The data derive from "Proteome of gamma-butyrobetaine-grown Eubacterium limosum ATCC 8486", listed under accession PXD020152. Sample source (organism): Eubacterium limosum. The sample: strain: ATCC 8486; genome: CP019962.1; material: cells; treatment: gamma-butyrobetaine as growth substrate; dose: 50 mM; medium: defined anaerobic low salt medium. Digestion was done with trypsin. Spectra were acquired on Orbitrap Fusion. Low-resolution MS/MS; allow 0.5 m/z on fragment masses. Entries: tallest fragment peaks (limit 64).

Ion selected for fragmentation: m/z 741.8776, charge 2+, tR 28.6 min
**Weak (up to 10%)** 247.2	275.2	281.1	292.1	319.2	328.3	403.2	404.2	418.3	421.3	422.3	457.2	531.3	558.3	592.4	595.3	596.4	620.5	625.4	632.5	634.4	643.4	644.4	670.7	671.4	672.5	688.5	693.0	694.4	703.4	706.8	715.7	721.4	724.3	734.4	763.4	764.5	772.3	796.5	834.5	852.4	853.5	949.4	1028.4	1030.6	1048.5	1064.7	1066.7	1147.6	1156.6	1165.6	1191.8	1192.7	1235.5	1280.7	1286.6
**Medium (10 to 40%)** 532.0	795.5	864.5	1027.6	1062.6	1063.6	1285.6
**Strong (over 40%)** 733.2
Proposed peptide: QYEPGITVYDVAK - 90%
Mods: none | Precursor mass error: +0.3 ppm | Matched intensity: 59%
Ions assigned:
275.2 → b2-NH3
292.1 → b2
404.2 → b3-NH3
421.3 → b3
422.3 → b3 M+1
532.0 → y10^2+
558.3 → b5-NH3
595.3 → y5
671.4 → b6-NH3
672.5 → b6-NH3 M+1
694.4 → y6
733.2 → parent-H2O^2+
795.5 → y7
796.5 → y7 M+1
1062.6 → y10
1063.6 → y10 M+1
1191.8 → y11
1192.7 → y11 M+1